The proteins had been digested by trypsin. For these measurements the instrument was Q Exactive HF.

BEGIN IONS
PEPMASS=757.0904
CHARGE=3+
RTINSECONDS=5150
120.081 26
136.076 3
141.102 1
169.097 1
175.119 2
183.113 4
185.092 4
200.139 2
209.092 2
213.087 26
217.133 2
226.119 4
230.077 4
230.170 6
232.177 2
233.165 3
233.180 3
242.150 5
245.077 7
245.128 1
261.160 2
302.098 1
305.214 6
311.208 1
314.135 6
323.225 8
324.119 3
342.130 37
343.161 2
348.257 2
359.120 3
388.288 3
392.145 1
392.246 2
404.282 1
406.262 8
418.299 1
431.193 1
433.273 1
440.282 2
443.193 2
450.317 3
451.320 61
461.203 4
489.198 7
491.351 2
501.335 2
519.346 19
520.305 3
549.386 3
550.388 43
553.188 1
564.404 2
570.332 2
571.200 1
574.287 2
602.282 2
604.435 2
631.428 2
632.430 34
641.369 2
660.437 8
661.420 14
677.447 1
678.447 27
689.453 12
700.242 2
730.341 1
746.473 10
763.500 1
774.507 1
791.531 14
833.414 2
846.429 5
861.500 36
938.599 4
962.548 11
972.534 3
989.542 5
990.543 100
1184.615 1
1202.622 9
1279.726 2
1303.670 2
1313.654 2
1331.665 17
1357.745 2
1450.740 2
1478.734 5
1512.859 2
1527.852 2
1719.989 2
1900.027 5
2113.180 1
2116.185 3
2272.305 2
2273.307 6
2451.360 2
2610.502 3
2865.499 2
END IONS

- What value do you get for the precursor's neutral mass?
  With 1.00728 as the proton mass, (m/z − 1.00728) × 3 = 2268.249 Da.

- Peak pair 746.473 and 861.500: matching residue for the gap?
  For a gap of 115.027, the match is aspartate (D), with residue mass 115.027.

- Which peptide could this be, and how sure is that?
  (tmtpro)-TIIGGDEPDEFLQVK(tmtpro) (confidence 99%)

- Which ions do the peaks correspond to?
  990.543 is b_7 | 451.320 is y_1 | 550.388 is y_2 | 342.130 is int DEP | 861.500 is b_6 | 632.430 is b_3 | 678.447 is y_3 | 213.087 is int PD | 120.081 is Imm-F | 519.346 is b_2 | 1331.665 is b_10 | 791.531 is y_4 | 661.420 is y_3-NH3 | 689.453 is b_4 | 962.548 is a_7 | 746.473 is b_5 | 1202.622 is b_9 | 406.262 is b_1 | 660.437 is y_3-H2O | 489.198 is int PDEF | 245.077 is int DE | 305.214 is cleaved tag | 1478.734 is b_11 | 242.150 is int LQ | 938.599 is y_5 | 185.092 is int PD-CO | 230.077 is int GGD | 233.165 is int FL-CO | 324.119 is int DEP-H2O | 972.534 is b_7-H2O | 359.120 is int GGDE | 1303.670 is a_10 | 343.161 is int IGGD | 1313.654 is b_10-H2O | 1450.740 is a_11 | 604.435 is a_3 | 501.335 is b_2-H2O | 491.351 is a_2 | 1279.726 is y_8 | 261.160 is int FL | 602.282 is int PDEFL | 302.098 is int GDE | 730.341 is int PDEFLQ | 392.145 is int DEF | 1184.615 is b_9-H2O | 774.507 is y_4-NH3

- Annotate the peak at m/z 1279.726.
  Identity of m/z 1279.726: y_8 - the last 8 residues (PDEFLQVK), charge 1+.

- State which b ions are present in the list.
  b1, b2, b3, b4, b5, b6, b7, b9, b10 and b11.

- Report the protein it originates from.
  Membrane-associated guanylate kinase, WW and PDZ domain-containing protein 2 (Magi2, O88382), residues 439 to 453.